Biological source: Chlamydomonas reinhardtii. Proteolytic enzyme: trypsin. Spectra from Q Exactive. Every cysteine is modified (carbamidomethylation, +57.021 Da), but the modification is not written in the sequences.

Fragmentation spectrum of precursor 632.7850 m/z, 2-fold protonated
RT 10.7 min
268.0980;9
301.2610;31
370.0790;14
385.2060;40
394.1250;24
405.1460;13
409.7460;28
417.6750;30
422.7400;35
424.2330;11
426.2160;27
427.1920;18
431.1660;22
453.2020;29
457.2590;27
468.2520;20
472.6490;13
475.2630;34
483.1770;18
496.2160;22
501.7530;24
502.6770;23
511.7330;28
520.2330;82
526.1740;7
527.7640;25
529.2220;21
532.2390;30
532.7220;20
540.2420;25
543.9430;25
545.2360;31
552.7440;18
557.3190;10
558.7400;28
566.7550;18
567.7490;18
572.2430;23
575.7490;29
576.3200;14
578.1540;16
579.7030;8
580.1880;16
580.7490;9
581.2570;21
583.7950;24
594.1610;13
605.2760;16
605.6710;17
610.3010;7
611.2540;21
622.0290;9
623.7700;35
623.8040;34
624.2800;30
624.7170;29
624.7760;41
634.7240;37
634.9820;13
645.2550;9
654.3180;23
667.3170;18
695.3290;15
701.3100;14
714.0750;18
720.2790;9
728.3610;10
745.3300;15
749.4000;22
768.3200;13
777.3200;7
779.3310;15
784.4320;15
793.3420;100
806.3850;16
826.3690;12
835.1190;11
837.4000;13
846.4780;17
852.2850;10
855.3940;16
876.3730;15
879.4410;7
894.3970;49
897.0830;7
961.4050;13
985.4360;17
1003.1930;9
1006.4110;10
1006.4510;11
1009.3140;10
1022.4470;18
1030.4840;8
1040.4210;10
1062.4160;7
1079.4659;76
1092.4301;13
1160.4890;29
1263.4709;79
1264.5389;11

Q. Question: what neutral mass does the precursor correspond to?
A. Taking the proton mass 1.00728 off the m/z and then multiplying by 2 gives 1263.555 Da.

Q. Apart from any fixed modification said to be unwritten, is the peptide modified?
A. No, none.

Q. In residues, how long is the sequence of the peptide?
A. A total of 11 residues.

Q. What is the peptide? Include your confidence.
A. {"NAGQTCICANR": "firm"}

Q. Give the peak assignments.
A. 520.2330 y4, 793.3420 y6, 894.3970 y7, 1022.4470 y8, 511.7330 y8^2, 1079.4659 y9, 540.2420 y9^2, 575.7490 y10^2, 745.3300 b7, 876.3730 y7-18, 566.7550 y10-18^2, 623.7700 precursor-18^2

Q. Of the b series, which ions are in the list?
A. b7.

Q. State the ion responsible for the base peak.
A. Peak m/z 793.3420 -> y6: the last 6 residues (CICANR), charge 1+.

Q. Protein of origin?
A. Succinate-semialdehyde dehydrogenase, mitochondrial (CHLRE_08g381702v5, A0A2K3DI27), residues 444 to 454.